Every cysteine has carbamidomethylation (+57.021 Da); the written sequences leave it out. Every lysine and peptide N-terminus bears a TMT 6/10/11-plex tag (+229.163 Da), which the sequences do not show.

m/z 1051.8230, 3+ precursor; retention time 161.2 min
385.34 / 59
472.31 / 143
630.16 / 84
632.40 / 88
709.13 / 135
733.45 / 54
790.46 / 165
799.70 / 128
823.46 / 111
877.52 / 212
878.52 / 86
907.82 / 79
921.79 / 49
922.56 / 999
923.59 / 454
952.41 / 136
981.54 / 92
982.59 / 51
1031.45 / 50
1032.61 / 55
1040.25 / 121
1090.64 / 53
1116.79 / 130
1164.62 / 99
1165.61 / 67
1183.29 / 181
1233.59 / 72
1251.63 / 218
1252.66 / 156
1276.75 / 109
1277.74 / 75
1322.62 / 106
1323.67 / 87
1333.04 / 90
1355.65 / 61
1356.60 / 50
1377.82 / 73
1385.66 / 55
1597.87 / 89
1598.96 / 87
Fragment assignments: y3 385.34 | y4 472.31 | y5 632.40 | y6 733.45 | y7 790.46 | b13++ 799.70 | b5 823.46 | y8 877.52 | y8 isotope 878.52 | b6 922.56 | b6 isotope 923.59 | b16++ 952.41 | y10-H2O 1031.45 | b8 1090.64 | y22++ 1116.79 | y11 1164.62 | y11 isotope 1165.61 | y12-H2O 1233.59 | y12 1251.63 | y12 isotope 1252.66 | b10 1276.75 | b10 isotope 1277.74 | y13 1322.62 | y13 isotope 1323.67 | b11 1377.82 | b13 1597.87 | b13 isotope 1598.96
Peptide call: YSDVEVPASVTGYSFASDGDSGTCSPLR
Probability correct: 0.99
Alternative assignments: none found
Formula: C132[13C]4H206N33[15N]O50S
Mass error: +0.8 ppm
Matched intensity: 79%
Source protein: Alpha-adducin (ADD1, P35611)
Location: 407-434
Order taken from the database: Y1-E5, P7-A8, S9-V10, G12-Y13, S14-F15, D18-D20, P26-R28

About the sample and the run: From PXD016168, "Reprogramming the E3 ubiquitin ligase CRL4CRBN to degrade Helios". Source species: Homo sapiens. Sample conditions: run type: fraction series; strain: Jurkat; material: cells; health: T-cell acute lymphoblastic leukemia cell line; time: 4 hours; tmt channels: vehicle (DMSO) x3, ALV1 1 µM, ALV2 1 µM; fraction: 21. Proteins were digested with trypsin. Note that the data were acquired on Orbitrap Fusion Lumos with CID fragmentation. The fragment scans are low resolution (about ±0.5 m/z).